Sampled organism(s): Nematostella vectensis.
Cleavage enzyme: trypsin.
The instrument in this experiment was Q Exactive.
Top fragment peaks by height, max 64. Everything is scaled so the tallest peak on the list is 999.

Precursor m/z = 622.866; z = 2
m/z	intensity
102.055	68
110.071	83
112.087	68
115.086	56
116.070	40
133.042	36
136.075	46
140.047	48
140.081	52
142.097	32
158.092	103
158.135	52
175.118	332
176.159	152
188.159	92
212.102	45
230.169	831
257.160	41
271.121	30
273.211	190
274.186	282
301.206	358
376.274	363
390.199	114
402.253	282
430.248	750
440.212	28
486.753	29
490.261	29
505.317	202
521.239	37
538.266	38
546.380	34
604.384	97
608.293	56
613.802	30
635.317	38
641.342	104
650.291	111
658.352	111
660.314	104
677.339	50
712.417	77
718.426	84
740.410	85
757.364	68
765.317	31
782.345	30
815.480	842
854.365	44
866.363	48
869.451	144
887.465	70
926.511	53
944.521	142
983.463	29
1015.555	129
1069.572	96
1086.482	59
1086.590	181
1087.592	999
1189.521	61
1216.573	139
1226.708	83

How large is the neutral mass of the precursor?
A neutral mass of 1243.717 Da follows from (m/z − 1.00728) × 2.

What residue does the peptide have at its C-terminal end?
Lysine, K.

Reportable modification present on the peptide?
Yes, report a TMT 6/10/11-plex tag on the N-terminus and a TMT 6/10/11-plex tag on K7.

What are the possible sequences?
{"(tmt)-AEPNVEK(tmt)": "99%"}

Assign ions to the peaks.
376.274 (y1 +K(tmt)); 505.317 (y2 +E); 604.384 (y3 +V); 718.426 (y4 +N); 815.480 (y5 +P); 944.521 (y6 +E); 301.206 (b1 +(tmt)-A); 430.248 (b2 +E); 641.342 (b4 +PN); 740.410 (b5 +V); 869.451 (b6 +E); 926.511 (y6-H2O); 273.211 (a1); 402.253 (a2); 712.417 (a5); 212.102 (internal PN); 440.212 (internal EPNV); 102.055 (E immonium); 230.169 (whole tag)

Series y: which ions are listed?
y1, y2, y3, y4, y5 and y6.

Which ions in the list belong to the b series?
b1, b2, b4, b5 and b6.